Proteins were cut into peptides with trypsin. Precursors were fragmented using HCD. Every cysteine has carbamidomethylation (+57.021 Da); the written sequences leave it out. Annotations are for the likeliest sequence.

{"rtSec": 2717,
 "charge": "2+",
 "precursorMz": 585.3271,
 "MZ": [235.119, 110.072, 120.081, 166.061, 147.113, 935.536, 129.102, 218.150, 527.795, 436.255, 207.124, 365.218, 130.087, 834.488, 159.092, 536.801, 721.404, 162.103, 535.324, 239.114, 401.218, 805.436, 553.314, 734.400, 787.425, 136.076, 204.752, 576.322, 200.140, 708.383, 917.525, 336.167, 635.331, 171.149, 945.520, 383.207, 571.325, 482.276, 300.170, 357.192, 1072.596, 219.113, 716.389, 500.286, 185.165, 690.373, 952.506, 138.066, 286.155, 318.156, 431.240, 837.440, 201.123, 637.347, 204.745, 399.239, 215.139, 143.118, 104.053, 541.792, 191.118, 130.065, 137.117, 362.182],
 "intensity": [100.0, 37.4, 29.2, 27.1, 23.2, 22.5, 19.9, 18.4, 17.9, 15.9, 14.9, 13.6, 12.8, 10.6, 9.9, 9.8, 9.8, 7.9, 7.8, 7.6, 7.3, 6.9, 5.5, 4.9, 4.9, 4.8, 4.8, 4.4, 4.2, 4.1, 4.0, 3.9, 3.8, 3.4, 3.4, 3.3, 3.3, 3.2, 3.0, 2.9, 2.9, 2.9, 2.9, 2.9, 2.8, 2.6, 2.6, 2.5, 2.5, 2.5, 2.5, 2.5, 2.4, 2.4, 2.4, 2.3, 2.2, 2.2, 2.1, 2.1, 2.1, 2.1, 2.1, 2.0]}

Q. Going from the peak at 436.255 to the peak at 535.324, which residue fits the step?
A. Taking the difference yields 99.069, in agreement with valine (V), residue mass 99.068.

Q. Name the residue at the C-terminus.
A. That is lysine (K).

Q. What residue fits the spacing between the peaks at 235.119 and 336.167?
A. The match is threonine (T): gap 101.048, residue mass 101.048.

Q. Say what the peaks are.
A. imm H = 110.072, imm F = 120.081, y1-H2O = 129.102, y1-NH3 = 130.087, y1 = 147.113, imm W = 159.092, int(AF-CO) = 191.118, y2-H2O = 200.140, y2-NH3 = 201.123, a2 = 207.124, int(TL) = 215.139, y2 = 218.150, int(AF) = 219.113, b2 = 235.119, int(HT) = 239.114, int(WV) = 286.155, int(LW) = 300.170, b3-H2O = 318.156, b3 = 336.167, int(WVA) = 357.192, y3 = 365.218, int(TLW-H2O) = 383.207, int(LWV) = 399.239, int(TLW) = 401.218, b4-H2O = 431.240, y4 = 436.255, int(TLWV) = 500.286, y9-H2O++ = 527.795, y5 = 535.324, y9++ = 536.801, parent-H2O++ = 576.322, b5 = 635.331, b6-H2O = 716.389, y6 = 721.404, b6 = 734.400, b7-H2O = 787.425, b7 = 805.436, y7 = 834.488, y8-H2O = 917.525, y8 = 935.536, b8 = 952.506, y9 = 1072.596

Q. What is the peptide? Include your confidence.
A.
* PHTLWVAFAK 99%

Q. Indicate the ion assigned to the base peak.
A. Peak m/z 235.119 -> b2: the first 2 residues (PH), charge 1+.

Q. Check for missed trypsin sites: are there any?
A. Zero.

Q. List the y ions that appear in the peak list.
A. y1, y2, y3, y4, y5, y6, y7, y8 and y9.